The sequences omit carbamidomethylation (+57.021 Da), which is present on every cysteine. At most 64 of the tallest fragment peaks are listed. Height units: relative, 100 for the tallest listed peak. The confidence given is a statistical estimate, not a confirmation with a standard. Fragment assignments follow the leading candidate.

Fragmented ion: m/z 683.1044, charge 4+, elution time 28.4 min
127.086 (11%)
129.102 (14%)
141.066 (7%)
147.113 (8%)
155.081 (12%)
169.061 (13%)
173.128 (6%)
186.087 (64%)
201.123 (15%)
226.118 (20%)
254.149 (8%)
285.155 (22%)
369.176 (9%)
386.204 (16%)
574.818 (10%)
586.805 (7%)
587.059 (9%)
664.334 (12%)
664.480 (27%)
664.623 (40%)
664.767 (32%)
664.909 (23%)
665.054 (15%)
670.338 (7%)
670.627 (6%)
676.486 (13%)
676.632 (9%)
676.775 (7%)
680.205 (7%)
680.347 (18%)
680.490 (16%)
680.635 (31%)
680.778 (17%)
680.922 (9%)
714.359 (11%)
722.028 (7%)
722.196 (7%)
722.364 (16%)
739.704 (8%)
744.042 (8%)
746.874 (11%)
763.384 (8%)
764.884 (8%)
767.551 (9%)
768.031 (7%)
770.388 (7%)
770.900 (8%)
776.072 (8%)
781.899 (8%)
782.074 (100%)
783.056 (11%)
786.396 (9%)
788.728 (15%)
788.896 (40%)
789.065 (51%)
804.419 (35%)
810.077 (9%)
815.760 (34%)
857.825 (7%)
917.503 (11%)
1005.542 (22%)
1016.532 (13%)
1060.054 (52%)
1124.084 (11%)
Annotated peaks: y1 at 147.113, y8 at 804.419, y9 at 917.503, y20++ at 1016.532, y21++ at 1060.054, y22++ at 1124.084, y23+++ at 782.074, y24+++ at 815.760, b2 at 186.087, b3 at 285.155, b4 at 386.204, y1-H2O at 129.102, b2-NH3 at 169.061, b4-NH3 at 369.176
Peptide candidates:
#1 ANVTPQSSSELRPTTTAALGSGQEAKK, 0.90
Modifications: none
Chemical formula: C113H193N35O43
Calculated mass: 2728.3992 Da
Intensity explained: 37%
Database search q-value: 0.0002
From protein: 1-phosphatidylinositol 4,5-bisphosphate phosphodiesterase (Plcb4, Q91UZ1)
Location: 883-909
Species: Mus musculus
Order not shown by the fragments: A1-N2, S8-A18, G20-K26

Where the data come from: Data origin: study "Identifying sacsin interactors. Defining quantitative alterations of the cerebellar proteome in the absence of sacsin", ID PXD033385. Species in the dataset: Homo sapiens and Mus musculus. Conditions of this sample: strain: C57BL/6; material: cerebellum; genotype: wild type; extract: whole tissue lysate (8 M urea); method: Orbitrap Exploris 480. Protein cleavage by trypsin. Dissociation method: HCD.